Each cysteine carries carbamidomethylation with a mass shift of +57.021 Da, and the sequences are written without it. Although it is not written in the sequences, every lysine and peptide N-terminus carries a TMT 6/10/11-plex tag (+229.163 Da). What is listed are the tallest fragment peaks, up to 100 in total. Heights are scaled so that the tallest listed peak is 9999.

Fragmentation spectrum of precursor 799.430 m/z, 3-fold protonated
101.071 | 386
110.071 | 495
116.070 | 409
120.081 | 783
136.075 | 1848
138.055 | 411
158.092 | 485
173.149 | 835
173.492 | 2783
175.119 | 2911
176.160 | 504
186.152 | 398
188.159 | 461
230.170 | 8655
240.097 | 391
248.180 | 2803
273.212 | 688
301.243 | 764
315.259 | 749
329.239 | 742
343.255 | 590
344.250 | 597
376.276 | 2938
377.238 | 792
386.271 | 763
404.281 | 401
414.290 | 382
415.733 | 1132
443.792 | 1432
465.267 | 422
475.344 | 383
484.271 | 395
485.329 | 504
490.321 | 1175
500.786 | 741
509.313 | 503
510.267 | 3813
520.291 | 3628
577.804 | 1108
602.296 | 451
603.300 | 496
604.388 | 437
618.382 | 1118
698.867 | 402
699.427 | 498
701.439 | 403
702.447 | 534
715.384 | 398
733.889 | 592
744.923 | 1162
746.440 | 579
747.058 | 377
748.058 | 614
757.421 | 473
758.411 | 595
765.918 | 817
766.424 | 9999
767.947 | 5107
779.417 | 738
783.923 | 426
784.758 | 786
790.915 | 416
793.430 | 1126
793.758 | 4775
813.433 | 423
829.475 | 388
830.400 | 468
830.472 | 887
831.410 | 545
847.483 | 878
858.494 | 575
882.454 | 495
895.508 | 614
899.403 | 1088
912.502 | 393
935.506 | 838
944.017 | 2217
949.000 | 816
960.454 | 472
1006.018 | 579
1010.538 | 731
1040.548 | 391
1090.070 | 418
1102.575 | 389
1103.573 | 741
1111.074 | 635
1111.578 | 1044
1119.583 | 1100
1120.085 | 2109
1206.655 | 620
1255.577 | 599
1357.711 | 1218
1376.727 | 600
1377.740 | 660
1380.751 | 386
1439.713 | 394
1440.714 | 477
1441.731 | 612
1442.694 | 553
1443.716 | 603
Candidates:
- RDTVEVALEDKGDSTFR: 99%
PTMs: only the fixed ones
Elemental formula: C97[13C]8H172N26[15N]2O35
Calculated mass: 2395.2749 Da
Cleavages seen: 8 of 16
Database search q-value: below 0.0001
Order not fixed by the main ion series: D2-E5, L8-E9, K11-D13, S14-F16
Labelled peaks:
| m/z | ion |
|---|---|
| 175.119 | y1 |
| 510.267 | y4 |
| 520.291 | y7^2+ |
| 577.804 | y8^2+ |
| 698.867 | y10^2+ |
| 783.923 | y12^2+ |
| 1006.018 | y16^2+ |
| 386.271 | b1 |
| 415.733 | b5^2+ |
| 465.267 | b6^2+ |
| 500.786 | b7^2+ |
| 1357.711 | b10 |
| 944.017 | b13^2+ |
| 1111.578 | b16^2+ |
| 158.092 | y1-NH3 |
| 484.271 | b2-NH3 |
| 813.433 | b5-NH3 |
| 912.502 | b6-NH3 |
| 935.506 | b13-NH3^2+ |
| 1102.575 | b16-H2O^2+ |
| 793.430 | precursor-H2O^3+ |
| 793.758 | precursor-NH3^3+ |
| 120.081 | imm(F) |
| 230.170 | whole tag |

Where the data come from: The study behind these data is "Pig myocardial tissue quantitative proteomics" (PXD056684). The sample under study is from Sus scrofa domesticus. Sample details: strain: Large White; material: myocardial tissue. The proteins underwent trypsin digestion. Instrument: Orbitrap Fusion, HCD.